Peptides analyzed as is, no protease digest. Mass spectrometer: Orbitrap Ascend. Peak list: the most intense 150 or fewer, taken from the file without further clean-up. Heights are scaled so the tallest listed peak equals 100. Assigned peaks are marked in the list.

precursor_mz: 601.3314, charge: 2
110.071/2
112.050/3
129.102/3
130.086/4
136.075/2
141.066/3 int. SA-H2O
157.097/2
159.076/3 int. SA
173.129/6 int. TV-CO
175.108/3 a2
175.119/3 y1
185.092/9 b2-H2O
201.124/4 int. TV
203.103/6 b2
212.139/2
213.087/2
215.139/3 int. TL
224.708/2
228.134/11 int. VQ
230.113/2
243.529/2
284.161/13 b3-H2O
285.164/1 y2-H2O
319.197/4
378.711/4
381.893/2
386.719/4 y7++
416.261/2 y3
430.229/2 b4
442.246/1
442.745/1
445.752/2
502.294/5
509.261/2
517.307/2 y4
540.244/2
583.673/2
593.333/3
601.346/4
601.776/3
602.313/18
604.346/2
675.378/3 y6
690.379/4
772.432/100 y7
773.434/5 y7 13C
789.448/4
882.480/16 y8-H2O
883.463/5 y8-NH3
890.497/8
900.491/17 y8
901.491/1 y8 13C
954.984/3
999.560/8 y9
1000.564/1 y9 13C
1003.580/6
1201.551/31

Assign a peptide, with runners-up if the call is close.
  TTVQPSATLQR, high

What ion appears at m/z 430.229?
The ion at m/z 430.229 is b4, corresponding to the first 4 residues (TTVQ), charge 1+.

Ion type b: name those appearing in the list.
b2 and b4.

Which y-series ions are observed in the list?
y1, y3, y4, y6, y7, y8 and y9.